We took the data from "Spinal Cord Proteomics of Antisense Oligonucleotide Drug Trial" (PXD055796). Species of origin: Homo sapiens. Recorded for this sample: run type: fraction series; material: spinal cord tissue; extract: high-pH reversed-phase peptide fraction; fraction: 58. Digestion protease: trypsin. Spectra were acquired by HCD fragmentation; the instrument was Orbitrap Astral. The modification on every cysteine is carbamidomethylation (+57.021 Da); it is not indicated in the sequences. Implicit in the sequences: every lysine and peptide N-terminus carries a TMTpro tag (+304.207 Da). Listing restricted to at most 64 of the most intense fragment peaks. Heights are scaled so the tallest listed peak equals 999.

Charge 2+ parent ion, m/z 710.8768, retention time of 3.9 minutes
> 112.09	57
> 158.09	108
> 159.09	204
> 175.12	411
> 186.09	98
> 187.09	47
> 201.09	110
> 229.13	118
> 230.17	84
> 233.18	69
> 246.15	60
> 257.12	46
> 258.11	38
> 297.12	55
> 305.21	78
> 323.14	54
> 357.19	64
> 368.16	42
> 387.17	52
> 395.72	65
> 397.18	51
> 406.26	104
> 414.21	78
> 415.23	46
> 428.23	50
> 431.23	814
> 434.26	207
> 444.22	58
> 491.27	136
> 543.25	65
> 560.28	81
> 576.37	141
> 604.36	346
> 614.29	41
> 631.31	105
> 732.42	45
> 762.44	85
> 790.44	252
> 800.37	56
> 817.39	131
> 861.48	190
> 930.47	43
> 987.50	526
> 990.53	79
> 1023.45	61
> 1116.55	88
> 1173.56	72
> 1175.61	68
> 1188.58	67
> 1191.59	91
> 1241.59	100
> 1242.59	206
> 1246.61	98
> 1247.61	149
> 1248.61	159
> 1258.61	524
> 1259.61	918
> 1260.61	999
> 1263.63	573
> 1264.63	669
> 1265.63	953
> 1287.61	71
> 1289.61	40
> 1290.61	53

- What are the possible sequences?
  EGLWAEGQAR (firm)

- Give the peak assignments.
  y1 = 175.12, y2 = 246.15, y4 = 431.23, y5 = 560.28, y6 = 631.31, y7 = 817.39, y8 = 930.47, y9 = 987.50, b1 = 434.26, b2 = 491.27, b3 = 604.36, b4 = 790.44, b5 = 861.48, b6 = 990.53, b8 = 1175.61, y1-17 = 158.09, y2-17 = 229.13, y3-17 = 357.19, y4-17 = 414.21, y5-17 = 543.25, y6-17 = 614.29, y7-17 = 800.37, a1 = 406.26, a3 = 576.37, a4 = 762.44, internal GQA = 257.12, internal GLWA = 428.23, Imm-R-17 = 112.09, Imm-W = 159.09, cleaved tag = 305.21

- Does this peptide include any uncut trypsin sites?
  No site was missed.

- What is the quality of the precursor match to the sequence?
  -2.9 ppm, based on a calculated m/z of 710.8788.

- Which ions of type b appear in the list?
  b1, b2, b3, b4, b5, b6 and b8.

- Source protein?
  Synemin (SYNM, O15061), residues 50 to 59.